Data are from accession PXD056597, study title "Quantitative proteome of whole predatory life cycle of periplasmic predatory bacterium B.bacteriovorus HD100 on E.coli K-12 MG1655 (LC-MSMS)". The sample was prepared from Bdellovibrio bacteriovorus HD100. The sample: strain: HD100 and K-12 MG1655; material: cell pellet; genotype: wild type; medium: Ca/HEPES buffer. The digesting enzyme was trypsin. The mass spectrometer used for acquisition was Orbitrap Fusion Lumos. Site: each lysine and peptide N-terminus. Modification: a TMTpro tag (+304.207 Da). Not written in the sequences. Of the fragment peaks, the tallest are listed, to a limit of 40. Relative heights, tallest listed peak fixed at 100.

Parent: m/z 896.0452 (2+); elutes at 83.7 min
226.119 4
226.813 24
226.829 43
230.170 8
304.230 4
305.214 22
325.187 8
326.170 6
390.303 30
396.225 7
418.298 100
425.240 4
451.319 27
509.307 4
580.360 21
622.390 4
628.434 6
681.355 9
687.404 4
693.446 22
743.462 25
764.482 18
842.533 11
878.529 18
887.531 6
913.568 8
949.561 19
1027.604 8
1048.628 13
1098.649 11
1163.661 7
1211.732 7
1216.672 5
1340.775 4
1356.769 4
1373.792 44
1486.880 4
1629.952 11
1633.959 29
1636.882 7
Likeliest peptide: LPLDVANAIEK
ID confidence: confident
Formula: C69[13C]14H141N15[15N]4O23; Intensity explained: 72%; Cleavages seen: 9 of 10; Protein match: Isoprenyl transferase (uppS, Q6MGY4); Neutral mass: 1790.076 Da; Order not shown by the fragments: P2-L3
Peaks accounted for:
y1 451.32
y2 580.36
y3 693.45
y4 764.48
y5 878.53
y6 949.56
y7 1048.63
y8 1163.66
y10 1373.79
y10++ 687.40
b1 418.30
b3 628.43
b4 743.46
b5 842.53
b6 913.57
b7 1027.60
b8 1098.65
b9 1211.73
b10 1340.78
y10-NH3 1356.77
a1 390.30
precursor-NH3++ 887.53
internal PLD 326.17
internal PLDV 425.24
tag ion 305.21